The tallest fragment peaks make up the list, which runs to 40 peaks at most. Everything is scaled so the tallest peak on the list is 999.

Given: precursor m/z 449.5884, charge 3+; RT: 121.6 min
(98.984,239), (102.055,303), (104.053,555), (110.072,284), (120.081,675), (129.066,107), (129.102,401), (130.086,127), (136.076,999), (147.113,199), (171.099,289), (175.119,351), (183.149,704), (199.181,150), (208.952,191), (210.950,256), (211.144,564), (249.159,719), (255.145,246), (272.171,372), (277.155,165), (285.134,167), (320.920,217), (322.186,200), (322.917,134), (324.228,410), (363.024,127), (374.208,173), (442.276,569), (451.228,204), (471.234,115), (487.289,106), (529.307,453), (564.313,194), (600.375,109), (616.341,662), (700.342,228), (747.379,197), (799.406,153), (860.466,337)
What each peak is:
- 175.119: y1 +R
- 272.171: y2 +P
- 442.276: y4 +GL
- 529.307: y5 +S
- 616.341: y6 +S
- 747.379: y7 +M
- 860.466: y8 +L
- 277.155: b2 +LY
- 374.208: b3 +P
- 487.289: b4 +I
- 600.375: b5 +L
- 255.145: y2-NH3
- 249.159: a2
- 183.149: internal PI-CO
- 211.144: internal PI
- 324.228: internal PIL
- 104.053: immonium M
- 136.076: immonium Y
Best match: LYPILMSSGLPR, almost certain
Mods: none; Formula: C62H103N15O16S; Error: +0.4 ppm; Matched intensity: 61%; Neutral mass: 1345.743 Da; Order not fixed by the main ion series: L1-Y2, G9-L10

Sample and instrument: Organisms in this study: Homo sapiens and Mus musculus. The proteins underwent trypsin digestion. Instrument for these spectra: Q Exactive.